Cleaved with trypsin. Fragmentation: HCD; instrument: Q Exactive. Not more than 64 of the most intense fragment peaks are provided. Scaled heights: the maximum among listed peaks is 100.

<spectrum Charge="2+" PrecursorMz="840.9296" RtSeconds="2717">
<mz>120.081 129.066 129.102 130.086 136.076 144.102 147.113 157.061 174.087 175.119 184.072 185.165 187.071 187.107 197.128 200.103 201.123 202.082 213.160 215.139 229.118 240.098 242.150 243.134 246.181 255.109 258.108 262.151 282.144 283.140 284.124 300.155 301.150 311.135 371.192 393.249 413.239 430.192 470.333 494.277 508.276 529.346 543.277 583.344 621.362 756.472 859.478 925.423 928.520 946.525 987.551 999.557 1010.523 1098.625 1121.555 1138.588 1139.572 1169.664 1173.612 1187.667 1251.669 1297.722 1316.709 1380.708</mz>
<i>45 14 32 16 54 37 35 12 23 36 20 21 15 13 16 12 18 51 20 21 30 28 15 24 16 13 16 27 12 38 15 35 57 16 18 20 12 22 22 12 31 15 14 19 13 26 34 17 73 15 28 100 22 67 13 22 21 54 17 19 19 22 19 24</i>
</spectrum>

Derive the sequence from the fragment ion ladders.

For the precursor at m/z 840.9296 in charge state 2+, the neutral mass is 1679.845 Da.

For the y series, read from the C-terminus and start from water plus a proton (19.018):
y1 147.113: +128.095 = K
y2 246.181: +99.068 = V
y3 393.249: +147.068 = F
y4 508.276: +115.027 = D
y5 621.362: +113.086 = L/I
y(n) 1010.523: +389.161 = an open gap
y(n) 1138.588: +128.065 = Q
y(n) 1251.669: +113.081 = L/I
y(n) 1380.708: +129.039 = E
The last y ion falls 300.14 short of MH+, which corresponds to an open gap

The b series goes from the N-terminus, and its starting value is a proton (1.007):
b2 202.082: +201.075 = a mass that would fit N + S
b3 301.150: +99.068 = V
b4 430.192: +129.042 = E
b5 543.277: +113.085 = L/I

From these steps alone: (201.075 Da)VELQ(389.161 Da)LDFVK. Leu and Ile weigh the same, so both are written L.

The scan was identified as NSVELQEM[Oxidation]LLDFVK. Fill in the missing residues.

201.075: NS, 201.075 by calculation
389.161: EM[Oxidation]L, 389.162 by calculation
Whole peptide: calculated 1679.844 Da, measured 1679.845.

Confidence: firm
Annotated peaks: {"301.150": "b_3", "202.082": "b_2", "120.081": "immonium F", "283.140": "b_3-H2O", "147.113": "y_1", "129.102": "y_1-H2O", "508.276": "y_4", "1380.708": "y_11", "174.087": "a_2", "1010.523": "y_8", "1138.588": "y_9", "430.192": "b_4", "184.072": "b_2-H2O", "393.249": "y_3", "1316.709": "y_11-CH4SO", "1251.669": "y_10", "1187.667": "y_10-CH4SO", "371.192": "internal-ELQ", "130.086": "y_1-NH3", "246.181": "y_2", "946.525": "y_8-CH4SO", "284.124": "b_3-NH3", "543.277": "b_5", "1121.555": "y_9-NH3", "621.362": "y_5"}